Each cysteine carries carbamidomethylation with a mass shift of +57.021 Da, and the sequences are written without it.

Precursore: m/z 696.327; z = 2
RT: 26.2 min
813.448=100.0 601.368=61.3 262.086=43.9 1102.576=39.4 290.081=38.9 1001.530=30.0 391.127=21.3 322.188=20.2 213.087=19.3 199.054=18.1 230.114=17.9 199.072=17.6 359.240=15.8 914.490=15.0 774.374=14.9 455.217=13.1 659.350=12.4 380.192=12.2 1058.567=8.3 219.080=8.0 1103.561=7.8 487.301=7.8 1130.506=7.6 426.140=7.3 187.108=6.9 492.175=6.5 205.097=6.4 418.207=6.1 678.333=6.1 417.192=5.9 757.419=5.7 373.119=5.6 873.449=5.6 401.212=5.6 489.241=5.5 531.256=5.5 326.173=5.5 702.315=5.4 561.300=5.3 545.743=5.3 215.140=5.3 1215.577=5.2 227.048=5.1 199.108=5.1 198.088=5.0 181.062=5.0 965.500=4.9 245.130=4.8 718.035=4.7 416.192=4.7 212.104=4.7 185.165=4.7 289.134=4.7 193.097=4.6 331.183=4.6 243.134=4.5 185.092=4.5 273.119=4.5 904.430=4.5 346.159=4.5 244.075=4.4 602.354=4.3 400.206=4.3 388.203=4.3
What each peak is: PD-CO internal = 185.09, TP internal = 199.11, PD internal = 213.09, LE-CO internal = 215.14, LE internal = 243.13, a2 = 262.09, b2 = 290.08, PDL internal = 326.17, y3 = 359.24, b3-H2O = 373.12, b3 = 391.13, PDLE internal = 455.22, y5 = 601.37, y7 = 813.45, y8 = 914.49, y9 = 1001.53, y10 = 1102.58
Proposed peptide: CETSTPDLELAR
Confidence: 99%
Modified residues: only the fixed ones
Formula: C56H94N16O23S
Theoretical neutral mass: 1390.6398 Da
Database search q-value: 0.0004
Observed mass: 1390.639 Da
Order not shown by the fragments: C1-E2, P6-D7, L8-E9, L10-R12

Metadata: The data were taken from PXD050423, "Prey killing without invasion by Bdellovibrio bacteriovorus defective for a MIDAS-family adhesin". Recorded for this sample: organism: Escherichia coli prey with Bdellovibrio bacteriovorus predator; strain: B. bacteriovorus HD100 Δbd0875 on E. coli S17-1; material: empty bdelloplasts enriched by Percoll gradient; genotype: predator deletion of bd0875 (MIDAS adhesin). The protease here was trypsin. Fragmentation: HCD; instrument: Q Exactive.